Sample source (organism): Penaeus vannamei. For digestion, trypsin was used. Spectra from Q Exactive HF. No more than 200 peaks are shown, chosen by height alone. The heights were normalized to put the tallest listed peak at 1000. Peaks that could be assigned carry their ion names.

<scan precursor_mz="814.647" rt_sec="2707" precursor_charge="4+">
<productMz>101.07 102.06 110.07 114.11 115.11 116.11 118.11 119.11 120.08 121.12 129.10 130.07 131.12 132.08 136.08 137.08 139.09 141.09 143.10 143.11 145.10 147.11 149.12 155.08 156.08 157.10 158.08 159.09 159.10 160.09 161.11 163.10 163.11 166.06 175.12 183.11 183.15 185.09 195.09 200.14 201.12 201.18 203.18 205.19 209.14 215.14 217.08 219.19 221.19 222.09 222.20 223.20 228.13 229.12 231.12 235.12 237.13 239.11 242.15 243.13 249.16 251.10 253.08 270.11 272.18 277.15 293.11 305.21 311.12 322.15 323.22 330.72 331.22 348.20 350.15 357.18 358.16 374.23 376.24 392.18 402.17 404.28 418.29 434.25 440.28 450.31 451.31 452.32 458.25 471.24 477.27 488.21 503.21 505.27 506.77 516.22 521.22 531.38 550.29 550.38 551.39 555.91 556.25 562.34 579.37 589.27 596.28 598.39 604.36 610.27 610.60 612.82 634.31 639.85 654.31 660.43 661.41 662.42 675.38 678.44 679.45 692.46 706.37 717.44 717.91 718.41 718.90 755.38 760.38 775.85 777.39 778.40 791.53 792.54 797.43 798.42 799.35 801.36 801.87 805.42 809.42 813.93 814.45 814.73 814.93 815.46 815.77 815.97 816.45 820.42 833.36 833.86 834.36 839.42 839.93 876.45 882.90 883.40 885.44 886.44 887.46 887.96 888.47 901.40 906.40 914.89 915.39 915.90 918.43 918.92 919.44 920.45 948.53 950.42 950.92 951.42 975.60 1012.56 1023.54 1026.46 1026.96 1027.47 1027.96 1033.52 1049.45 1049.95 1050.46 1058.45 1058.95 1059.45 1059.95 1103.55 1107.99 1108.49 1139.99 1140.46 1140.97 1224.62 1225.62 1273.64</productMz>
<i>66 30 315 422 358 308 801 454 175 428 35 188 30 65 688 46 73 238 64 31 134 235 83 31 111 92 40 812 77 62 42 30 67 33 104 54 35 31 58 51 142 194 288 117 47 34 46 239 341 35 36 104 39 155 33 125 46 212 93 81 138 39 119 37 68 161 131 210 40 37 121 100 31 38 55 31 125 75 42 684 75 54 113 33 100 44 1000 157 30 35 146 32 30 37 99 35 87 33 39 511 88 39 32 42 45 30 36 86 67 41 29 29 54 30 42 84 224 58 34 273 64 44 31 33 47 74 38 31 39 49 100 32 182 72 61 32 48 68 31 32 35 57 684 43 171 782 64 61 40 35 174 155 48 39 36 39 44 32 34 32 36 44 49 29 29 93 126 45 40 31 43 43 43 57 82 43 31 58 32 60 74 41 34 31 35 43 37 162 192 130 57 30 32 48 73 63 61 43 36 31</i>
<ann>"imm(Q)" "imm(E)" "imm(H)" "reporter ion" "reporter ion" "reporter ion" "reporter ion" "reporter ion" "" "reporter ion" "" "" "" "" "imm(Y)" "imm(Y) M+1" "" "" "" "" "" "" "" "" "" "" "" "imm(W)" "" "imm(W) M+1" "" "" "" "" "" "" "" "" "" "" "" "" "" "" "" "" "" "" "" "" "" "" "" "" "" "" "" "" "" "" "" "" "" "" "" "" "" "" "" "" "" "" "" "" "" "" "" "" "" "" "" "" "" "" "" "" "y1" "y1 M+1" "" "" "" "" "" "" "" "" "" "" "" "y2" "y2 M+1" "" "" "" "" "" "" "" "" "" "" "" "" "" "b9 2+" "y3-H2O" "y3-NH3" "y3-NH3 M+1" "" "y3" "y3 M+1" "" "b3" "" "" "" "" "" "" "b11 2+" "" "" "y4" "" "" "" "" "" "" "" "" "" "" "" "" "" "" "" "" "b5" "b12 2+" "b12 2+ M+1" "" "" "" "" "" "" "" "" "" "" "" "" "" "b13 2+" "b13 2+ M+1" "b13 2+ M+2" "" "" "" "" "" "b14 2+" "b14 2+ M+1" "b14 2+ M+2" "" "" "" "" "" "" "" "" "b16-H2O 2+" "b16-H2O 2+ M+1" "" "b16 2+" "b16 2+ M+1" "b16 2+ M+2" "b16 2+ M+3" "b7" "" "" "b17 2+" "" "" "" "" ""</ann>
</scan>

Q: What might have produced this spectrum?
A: [+304.2054]-THYGGPWGM[+15.9949]NEDYATDYWLQVK[+304.2054] (confidence 99%)

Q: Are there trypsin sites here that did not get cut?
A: Missed sites: 0.

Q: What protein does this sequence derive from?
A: lysozyme (C7M84_005192, Q20AT0), residues 106 to 127.

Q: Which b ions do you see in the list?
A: b3, b5, b7, b9, b11, b12, b13, b14, b16 and b17.